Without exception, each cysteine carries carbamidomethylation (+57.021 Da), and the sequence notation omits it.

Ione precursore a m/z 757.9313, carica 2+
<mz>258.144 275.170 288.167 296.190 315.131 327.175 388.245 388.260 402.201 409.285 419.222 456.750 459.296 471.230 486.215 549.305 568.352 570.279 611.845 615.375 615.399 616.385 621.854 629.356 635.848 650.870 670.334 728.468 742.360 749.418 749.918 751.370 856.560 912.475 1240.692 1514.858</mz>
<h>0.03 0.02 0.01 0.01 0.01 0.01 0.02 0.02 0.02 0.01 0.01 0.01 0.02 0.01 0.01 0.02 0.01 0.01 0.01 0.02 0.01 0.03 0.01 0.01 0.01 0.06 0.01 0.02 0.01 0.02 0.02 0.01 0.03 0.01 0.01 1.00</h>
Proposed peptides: {"SKADQEKLGVALQK": 0.90}
Modified residues: none | Molecular formula: C65H115N19O22 | Calculated mass: 1513.8464 Da | Explained intensity: 78% | Backbone bonds with an ion: 7 of 13 | Source protein: Elongation factor G (fusA, B8H414) | Protein's organism: Caulobacter vibrioides | Observed mass: 1513.848 Da | Order taken from the database: S1-D4, Q5-E6, G9-V10, Q13-K14
Annotation: 275.170 -> y2+; 388.260 -> y3+; 459.296 -> y4+; 615.375 -> y6+; 728.468 -> y7+; 856.560 -> y8+; 402.201 -> b4+; 1240.692 -> b12+; 258.144 -> y2-NH3+; 611.845 -> b12-H2O++; 749.418 -> prec-NH3++; 1514.858 -> prec+; 749.918 -> prec-NH3++ 13C

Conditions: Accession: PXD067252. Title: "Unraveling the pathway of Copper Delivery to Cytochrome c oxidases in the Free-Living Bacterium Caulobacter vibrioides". The sample was prepared from Caulobacter vibrioides NA1000. The sample: strain: NA1000; material: whole cells. Enzyme used for proteolysis: trypsin. Instrument: timsTOF Pro.